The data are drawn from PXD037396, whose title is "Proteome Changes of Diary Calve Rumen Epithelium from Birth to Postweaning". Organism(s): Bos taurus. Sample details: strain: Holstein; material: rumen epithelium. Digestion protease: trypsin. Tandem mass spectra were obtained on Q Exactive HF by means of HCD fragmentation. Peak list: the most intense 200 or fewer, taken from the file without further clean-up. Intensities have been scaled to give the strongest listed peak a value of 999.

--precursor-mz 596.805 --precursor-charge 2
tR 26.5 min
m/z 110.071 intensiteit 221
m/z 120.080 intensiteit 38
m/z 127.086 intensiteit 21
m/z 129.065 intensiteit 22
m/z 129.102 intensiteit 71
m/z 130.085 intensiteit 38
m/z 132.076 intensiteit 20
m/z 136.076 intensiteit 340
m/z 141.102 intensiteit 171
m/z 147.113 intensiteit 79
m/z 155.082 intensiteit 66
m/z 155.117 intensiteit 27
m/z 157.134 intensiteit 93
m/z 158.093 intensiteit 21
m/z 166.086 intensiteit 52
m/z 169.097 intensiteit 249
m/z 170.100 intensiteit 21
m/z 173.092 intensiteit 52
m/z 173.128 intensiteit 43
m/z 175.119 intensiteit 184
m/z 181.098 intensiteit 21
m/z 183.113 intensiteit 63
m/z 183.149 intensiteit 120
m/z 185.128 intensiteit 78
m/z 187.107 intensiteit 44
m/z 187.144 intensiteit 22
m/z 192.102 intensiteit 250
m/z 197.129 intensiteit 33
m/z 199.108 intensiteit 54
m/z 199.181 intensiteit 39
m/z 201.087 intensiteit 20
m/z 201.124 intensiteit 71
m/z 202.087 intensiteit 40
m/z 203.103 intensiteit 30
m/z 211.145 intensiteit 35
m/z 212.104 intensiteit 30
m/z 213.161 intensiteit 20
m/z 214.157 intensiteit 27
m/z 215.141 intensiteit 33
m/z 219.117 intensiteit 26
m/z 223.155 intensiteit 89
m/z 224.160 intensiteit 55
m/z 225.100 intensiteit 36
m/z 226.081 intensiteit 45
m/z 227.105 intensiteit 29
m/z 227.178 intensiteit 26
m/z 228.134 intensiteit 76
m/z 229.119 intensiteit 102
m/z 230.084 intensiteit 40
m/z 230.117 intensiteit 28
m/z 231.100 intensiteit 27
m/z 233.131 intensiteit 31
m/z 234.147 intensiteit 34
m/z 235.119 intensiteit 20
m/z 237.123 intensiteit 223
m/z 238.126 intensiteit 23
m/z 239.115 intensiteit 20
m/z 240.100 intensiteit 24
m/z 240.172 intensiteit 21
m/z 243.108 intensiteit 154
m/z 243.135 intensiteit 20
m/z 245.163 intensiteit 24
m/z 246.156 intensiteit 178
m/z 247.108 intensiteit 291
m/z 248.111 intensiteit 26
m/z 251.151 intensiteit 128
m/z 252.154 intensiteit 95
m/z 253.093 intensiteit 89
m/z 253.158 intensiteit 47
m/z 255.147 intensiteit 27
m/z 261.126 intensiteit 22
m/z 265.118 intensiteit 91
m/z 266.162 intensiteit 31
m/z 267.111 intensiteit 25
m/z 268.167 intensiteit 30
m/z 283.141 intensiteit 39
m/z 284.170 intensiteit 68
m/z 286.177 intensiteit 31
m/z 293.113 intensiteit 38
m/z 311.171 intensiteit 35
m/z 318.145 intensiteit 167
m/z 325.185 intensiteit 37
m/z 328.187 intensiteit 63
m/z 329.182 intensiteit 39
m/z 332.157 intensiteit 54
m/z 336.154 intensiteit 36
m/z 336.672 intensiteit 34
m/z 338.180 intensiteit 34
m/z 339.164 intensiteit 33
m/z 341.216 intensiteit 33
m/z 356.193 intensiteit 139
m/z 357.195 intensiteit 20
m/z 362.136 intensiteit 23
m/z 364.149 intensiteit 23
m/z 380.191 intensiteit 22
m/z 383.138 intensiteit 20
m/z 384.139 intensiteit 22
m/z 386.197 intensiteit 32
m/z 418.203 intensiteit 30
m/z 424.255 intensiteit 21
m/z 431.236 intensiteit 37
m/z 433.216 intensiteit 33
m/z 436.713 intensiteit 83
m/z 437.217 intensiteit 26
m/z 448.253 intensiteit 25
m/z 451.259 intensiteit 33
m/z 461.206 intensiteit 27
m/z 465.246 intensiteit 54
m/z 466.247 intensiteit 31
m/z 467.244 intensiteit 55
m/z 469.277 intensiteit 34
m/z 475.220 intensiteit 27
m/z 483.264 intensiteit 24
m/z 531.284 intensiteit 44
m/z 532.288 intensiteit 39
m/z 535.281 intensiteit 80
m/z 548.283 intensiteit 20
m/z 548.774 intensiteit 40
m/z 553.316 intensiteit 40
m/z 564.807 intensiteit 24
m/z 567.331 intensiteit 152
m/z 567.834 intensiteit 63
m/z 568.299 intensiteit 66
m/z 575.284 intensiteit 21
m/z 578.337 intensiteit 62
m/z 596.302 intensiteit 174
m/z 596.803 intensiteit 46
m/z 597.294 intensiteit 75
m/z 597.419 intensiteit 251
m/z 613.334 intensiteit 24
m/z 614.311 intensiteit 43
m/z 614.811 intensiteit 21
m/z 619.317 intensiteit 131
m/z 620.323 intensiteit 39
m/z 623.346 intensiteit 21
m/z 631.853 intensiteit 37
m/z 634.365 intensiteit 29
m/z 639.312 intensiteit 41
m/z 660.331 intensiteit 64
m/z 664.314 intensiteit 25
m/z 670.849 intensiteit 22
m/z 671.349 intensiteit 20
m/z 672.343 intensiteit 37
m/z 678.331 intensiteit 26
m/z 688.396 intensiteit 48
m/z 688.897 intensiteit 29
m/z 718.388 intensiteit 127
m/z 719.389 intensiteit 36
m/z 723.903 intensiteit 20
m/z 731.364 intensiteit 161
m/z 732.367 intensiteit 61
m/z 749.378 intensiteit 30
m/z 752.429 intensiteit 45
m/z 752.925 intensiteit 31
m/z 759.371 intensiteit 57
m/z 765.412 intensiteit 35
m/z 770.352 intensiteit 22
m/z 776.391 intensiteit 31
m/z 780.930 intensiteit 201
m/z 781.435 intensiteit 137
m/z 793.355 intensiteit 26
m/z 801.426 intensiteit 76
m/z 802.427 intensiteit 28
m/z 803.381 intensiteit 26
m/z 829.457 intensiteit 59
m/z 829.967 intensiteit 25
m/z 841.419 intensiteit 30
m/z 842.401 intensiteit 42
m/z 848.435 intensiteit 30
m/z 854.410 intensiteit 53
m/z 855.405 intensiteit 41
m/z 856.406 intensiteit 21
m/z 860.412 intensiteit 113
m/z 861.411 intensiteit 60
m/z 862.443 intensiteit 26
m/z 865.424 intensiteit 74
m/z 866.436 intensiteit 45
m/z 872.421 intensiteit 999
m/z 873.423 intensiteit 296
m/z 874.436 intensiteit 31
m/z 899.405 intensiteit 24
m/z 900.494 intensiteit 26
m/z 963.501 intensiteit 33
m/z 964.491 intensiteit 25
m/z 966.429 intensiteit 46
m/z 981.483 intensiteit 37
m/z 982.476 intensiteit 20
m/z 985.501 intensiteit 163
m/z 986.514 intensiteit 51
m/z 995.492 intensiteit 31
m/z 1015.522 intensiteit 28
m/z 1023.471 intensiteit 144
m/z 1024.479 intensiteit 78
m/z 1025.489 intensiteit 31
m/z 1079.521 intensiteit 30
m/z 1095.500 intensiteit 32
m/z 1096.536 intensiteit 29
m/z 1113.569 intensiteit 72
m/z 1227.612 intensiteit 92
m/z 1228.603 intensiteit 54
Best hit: LDVM[Oxidation]VSTFHK (90%)
Mods: oxidation on M4; Chemical formula: C53H85N13O16S; Bond coverage: 8 of 9; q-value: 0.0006; Neutral mass: 1191.595 Da; Termini: one end was not made by the enzyme; Order taken from the database: S6-T7
Assigned peaks:
  147.113 y1
  284.170 y2
  431.236 y3
  619.317 y5
  718.388 y6
  865.424 y7
  433.216 y7 2+
  964.491 y8
  1079.521 y9
  229.119 b2
  328.187 b3
  475.220 b4
  129.102 y1-H2O
  130.085 y1-NH3
  266.162 y2-H2O
  801.426 y7-CH4SO
  900.494 y8-CH4SO
  1015.522 y9-CH4SO
  201.124 a2
  564.807 prec-CH4SO 2+
  596.803 prec 2+
  110.071 imm H
  120.080 imm F
  620.323 y5 M+1
  719.389 y6 M+1
  802.427 y7-CH4SO M+1